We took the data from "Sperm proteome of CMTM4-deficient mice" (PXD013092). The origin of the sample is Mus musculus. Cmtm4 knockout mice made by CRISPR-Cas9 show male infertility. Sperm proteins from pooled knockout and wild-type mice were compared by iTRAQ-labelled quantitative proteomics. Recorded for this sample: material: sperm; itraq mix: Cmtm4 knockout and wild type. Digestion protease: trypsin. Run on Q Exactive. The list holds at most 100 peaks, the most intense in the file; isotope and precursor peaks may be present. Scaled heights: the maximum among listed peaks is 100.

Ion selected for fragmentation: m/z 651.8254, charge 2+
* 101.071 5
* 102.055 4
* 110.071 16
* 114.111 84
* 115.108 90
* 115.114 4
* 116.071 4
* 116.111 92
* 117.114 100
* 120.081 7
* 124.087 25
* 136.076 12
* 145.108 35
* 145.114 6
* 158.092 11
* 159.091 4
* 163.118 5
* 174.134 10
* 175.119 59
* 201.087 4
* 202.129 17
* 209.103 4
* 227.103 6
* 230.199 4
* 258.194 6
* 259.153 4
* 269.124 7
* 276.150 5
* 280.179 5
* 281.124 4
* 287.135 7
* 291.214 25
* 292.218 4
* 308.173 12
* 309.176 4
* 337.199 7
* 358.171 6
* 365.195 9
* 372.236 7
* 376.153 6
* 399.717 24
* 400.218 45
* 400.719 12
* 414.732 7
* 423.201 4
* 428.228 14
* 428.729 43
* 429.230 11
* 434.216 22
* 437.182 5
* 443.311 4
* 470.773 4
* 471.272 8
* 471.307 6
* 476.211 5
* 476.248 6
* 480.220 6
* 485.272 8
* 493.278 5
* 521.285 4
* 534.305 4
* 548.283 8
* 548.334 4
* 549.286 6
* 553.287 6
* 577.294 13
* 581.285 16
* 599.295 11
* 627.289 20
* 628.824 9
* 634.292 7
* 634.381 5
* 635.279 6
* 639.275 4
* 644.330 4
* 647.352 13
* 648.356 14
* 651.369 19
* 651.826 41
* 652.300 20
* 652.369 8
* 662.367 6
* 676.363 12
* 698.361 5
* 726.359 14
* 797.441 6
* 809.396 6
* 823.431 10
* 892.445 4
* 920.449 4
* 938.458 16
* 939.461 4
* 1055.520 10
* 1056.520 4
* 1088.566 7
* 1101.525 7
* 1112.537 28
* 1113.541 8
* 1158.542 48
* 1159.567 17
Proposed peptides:
* [+144.1021]-GYS[+27.9949]FVTTAER (prob. 90%)
Mods: an iTRAQ 4-plex tag on the N-terminus and formylation on S3
Monoisotopic mass: 1301.6374 Da
Precursor mass error: -0.9 ppm
Explained intensity: 51%
Order not shown by the fragments: T7-E9
Peaks accounted for: 175.12 (y1), 476.25 (y4), 577.29 (y5), 676.36 (y6), 823.43 (y7), 938.46 (y8), 1101.53 (y9), 202.13 (b1), 365.20 (b2), 480.22 (b3), 627.29 (b4), 726.36 (b5), 158.09 (y1-NH3), 287.14 (y2-NH3), 358.17 (y3-NH3), 920.45 (y8-H2O), 809.40 (b6-H2O), 174.13 (a1), 337.20 (a2), 599.30 (a4), 698.36 (a5), 651.83 (precursor^2), 102.06 (imm(E)), 120.08 (imm(F)), 136.08 (imm(Y)), 145.11 (whole tag), 114.11 (reporter), 115.11 (reporter), 115.11 (reporter), 116.11 (reporter), 117.11 (reporter), 939.46 (y8 isotope)